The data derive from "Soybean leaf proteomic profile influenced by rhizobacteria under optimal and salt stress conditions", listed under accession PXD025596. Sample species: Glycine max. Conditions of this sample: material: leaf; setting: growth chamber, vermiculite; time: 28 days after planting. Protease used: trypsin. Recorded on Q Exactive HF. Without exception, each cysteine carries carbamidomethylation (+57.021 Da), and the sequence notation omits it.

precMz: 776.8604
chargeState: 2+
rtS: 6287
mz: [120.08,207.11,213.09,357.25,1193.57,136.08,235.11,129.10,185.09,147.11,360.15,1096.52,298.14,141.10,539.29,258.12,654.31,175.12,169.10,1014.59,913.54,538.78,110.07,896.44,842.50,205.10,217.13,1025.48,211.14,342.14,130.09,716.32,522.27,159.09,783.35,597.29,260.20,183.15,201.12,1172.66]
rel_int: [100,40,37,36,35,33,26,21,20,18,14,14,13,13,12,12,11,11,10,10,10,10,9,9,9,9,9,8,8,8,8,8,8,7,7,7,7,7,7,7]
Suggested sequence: DPFPAELESSFGEK, 0.99
Modified residues: none; Elemental formula: C70H101N15O25; Monoisotopic mass: 1551.7093 Da; Precursor mass error: -2.0 ppm; Share of listed intensity explained: 67%; Bond coverage: 8 of 13
Assigned peaks: 147.11 -> y1, 654.31 -> y6, 783.35 -> y7, 896.44 -> y8, 1025.48 -> y9, 1096.52 -> y10, 1193.57 -> y11, 597.29 -> y11^2, 213.09 -> b2, 360.15 -> b3, 129.10 -> y1-H2O, 130.09 -> y1-NH3, 342.14 -> b3-H2O, 185.09 -> a2, 141.10 -> int. PA-CO, 169.10 -> int. PA, 205.10 -> int. FG, 207.11 -> int. SF-CO, 235.11 -> int. SF, 298.14 -> int. PAE, 120.08 -> imm F